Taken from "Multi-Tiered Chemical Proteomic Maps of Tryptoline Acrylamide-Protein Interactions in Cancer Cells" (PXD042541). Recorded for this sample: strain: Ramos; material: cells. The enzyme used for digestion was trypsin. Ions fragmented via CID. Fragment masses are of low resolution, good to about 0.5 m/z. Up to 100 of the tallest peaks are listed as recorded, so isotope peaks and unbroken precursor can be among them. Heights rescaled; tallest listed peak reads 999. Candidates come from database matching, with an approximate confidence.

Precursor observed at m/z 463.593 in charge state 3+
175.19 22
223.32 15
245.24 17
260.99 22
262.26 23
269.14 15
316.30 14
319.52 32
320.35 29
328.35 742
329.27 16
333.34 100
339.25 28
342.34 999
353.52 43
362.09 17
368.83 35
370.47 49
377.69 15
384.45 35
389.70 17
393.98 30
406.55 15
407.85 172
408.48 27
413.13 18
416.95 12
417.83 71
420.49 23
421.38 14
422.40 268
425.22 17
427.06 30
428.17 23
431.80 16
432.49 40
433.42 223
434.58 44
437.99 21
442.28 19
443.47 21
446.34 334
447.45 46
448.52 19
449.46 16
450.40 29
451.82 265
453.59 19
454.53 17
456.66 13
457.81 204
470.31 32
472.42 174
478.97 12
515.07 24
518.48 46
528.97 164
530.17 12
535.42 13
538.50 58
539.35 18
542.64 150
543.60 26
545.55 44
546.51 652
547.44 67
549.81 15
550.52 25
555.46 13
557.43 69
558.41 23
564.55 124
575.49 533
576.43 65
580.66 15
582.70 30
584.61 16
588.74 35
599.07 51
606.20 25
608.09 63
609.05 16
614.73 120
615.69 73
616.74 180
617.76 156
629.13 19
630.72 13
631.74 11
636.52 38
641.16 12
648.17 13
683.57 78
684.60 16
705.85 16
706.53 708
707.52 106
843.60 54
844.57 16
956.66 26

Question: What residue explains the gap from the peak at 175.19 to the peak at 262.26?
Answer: They sit 87.07 apart, and that matches serine (S) (residue mass 87.03).

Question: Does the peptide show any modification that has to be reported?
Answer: Yes. Modification entry: a TMTpro tag on the N-terminus.

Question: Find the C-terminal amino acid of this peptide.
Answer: That is arginine (R).

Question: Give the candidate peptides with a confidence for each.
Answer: [+304.2071]-QLHMELASR
Reliability: 0.99
Could also be: nothing close

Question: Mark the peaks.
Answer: [(175.19, "y1+"), (262.26, "y2+"), (333.34, "y3+"), (342.34, "b3++"), (407.85, "b4++"), (422.40, "y7++"), (433.42, "b1+"), (434.58, "b1+ isotope"), (446.34, "y4+"), (447.45, "y4+ isotope"), (457.81, "p-H2O+++"), (472.42, "b5++"), (518.48, "a2+"), (528.97, "b6++"), (546.51, "b2+"), (547.44, "b2+ isotope"), (557.43, "y5-H2O+"), (564.55, "b7++"), (575.49, "y5+"), (576.43, "y5+ isotope"), (608.09, "b8++"), (683.57, "b3+"), (684.60, "b3+ isotope"), (706.53, "y6+"), (707.52, "y6+ isotope"), (843.60, "y7+"), (844.57, "y7+ isotope"), (956.66, "y8+")]